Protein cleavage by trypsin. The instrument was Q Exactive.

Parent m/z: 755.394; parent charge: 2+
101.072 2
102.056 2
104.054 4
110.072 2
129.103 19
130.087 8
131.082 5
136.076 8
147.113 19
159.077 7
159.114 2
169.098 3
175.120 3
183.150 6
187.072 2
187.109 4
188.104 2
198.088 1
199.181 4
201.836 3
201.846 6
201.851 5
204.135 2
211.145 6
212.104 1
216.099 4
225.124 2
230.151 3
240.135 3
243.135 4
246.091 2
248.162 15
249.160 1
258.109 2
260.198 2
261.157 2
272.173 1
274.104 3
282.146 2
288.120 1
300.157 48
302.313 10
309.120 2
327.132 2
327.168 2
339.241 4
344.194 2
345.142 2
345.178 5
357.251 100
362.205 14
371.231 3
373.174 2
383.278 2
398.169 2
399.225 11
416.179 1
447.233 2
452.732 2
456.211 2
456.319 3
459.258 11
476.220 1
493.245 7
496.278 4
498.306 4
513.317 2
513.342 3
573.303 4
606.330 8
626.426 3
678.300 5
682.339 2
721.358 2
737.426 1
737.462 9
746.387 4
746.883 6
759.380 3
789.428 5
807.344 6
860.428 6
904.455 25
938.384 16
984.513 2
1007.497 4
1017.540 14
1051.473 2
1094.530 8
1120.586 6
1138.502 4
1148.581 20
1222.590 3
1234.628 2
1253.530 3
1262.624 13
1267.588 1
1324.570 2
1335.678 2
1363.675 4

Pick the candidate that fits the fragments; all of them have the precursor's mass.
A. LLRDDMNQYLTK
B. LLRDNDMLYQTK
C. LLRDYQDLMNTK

The answer is C. b and y ions matched to peaks: 7 for A, 7 for B and 16 for C.

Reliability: very high, 99%
Annotation: Imm-Q (101.072), Imm-M (104.054), y1-H2O (129.103), y1-NH3 (130.087), Imm-Y (136.076), y1 (147.113), a2 (199.181), y2-H2O (230.151), y2 (248.162), y3-H2O (344.194), y3-NH3 (345.178), y3 (362.205), b3 (383.278), b7++ (452.732), y4-NH3 (476.220), y4 (493.245), b4 (498.306), y5 (606.330), b11++ (682.339), y6 (721.358), precursor-H2O++ (746.387), precursor-NH3++ (746.883), b6 (789.428), b7 (904.455), b8 (1017.540), a9 (1120.586), b9 (1148.581), a10 (1234.628), b10 (1262.624), a11 (1335.678), b11 (1363.675)